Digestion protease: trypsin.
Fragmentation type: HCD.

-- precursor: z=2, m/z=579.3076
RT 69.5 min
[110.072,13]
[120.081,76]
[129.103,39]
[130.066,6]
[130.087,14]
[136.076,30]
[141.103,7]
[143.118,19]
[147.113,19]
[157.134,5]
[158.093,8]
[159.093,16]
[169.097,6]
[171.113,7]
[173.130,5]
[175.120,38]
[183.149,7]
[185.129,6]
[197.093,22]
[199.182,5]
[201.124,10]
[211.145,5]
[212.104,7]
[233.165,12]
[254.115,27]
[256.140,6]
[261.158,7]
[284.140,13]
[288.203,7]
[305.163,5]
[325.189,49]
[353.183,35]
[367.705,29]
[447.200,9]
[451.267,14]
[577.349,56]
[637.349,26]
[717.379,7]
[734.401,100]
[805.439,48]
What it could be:
  VN[Ammonia-loss]GVAPWYIR | leaning, 70%
  something unlisted | doubtful, 30%
Measured neutral mass: 1156.601 Da
Peak annotations:
136.076	immonium Y
143.118	internal VA-CO
158.093	y1-NH3
159.093	immonium W
169.097	a2
171.113	internal VA
175.120	y1
197.093	b2
254.115	b3
284.140	internal PW
288.203	y2
325.189	a4
353.183	b4
367.705	y5^2
451.267	y3
637.349	y4
717.379	y5-NH3
734.401	y5
805.439	y6